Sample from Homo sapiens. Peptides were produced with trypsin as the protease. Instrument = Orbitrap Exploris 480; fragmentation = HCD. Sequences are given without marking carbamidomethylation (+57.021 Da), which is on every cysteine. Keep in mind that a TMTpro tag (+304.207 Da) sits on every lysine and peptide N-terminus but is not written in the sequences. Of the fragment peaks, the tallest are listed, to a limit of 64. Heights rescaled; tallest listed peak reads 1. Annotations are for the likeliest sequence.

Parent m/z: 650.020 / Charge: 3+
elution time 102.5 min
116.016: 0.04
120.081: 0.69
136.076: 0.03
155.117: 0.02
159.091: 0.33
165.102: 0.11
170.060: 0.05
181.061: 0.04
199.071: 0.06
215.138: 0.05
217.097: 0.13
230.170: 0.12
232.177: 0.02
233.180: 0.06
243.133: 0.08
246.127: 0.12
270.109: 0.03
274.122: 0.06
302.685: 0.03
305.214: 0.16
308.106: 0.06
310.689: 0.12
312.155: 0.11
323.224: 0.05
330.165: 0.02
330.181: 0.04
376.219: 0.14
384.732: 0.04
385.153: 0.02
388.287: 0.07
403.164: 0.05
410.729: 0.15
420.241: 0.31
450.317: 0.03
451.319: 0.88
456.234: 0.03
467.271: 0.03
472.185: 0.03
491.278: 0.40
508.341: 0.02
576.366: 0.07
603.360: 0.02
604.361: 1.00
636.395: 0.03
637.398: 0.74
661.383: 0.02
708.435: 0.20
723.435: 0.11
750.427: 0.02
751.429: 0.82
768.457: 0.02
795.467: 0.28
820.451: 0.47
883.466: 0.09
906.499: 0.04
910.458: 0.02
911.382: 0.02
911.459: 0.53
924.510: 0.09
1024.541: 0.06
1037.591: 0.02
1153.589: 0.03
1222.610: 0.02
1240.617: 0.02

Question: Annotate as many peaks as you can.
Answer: b3 604.361, y1 451.319, b4 751.429, y2 637.398, immonium F 120.081, b5 911.459, b2 491.278, immonium W 159.091, b1 420.241, y4 795.467, y3 708.435, tag ion 305.214, y2-NH3 2+ 310.689, int. CL-CO 246.127, a4 723.435, int. LES-H2O 312.155, a5 883.466, y5 924.510, int. LE 243.133, a3 576.366, int. FC 308.106, b6 1024.541, int. CL 274.122, int. LE-CO 215.138, int. CLE 403.164, y5-H2O 906.499, b7 1153.589, b8-H2O 1222.610, y6 1037.591, b8 1240.617, int. LES 330.165, int. CLE-H2O 385.153

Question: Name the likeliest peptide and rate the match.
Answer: N[Deamidated]ALFCLESAWK (very high)